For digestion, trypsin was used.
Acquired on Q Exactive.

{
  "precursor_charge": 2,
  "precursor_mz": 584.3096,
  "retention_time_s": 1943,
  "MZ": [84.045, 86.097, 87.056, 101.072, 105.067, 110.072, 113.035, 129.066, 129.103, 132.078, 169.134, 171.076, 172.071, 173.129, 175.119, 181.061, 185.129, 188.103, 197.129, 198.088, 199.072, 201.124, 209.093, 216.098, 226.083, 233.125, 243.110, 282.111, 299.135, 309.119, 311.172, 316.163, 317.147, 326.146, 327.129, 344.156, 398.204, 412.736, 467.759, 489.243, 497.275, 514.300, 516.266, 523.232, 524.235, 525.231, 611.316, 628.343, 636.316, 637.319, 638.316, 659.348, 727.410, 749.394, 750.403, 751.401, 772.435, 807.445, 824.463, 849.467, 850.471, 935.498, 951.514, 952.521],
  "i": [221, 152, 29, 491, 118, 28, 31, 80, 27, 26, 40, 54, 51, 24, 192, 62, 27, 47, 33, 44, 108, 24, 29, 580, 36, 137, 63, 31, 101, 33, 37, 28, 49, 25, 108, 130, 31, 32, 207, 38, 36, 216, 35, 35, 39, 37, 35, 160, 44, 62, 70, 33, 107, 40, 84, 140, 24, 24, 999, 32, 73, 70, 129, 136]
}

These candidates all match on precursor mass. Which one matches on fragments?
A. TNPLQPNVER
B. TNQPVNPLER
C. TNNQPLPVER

B
Ion types: b and y; matched: 3 for A, 9 for B and 3 for C.

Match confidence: very high
Annotation: imm(E-H2O) (84.045) | imm(L/I) (86.097) | imm(N) (87.056) | imm(Q) (101.072) | internal-PV-CO (169.134) | y(1)+ (175.119) | a(2)+ (188.103) | internal-PV (197.129) | b(2)-H2O+ (198.088) | b(2)-NH3+ (199.072) | b(2)+ (216.098) | internal-NQ (243.110) | internal-PVN (311.172) | a(3)+ (316.163) | b(3)-H2O+ (326.146) | b(3)-NH3+ (327.129) | b(3)+ (344.156) | y(7)++ (412.736) | y(8)-H2O++ (467.759) | y(4)-NH3+ (497.275) | y(4)+ (514.300) | y(5)-NH3+ (611.316) | y(5)+ (628.343) | b(6)-H2O+ (636.316) | y(6)+ (727.410) | y(7)-NH3+ (807.445) | y(7)+ (824.463) | y(8)-NH3+ (935.498) | y(8)+ (952.521)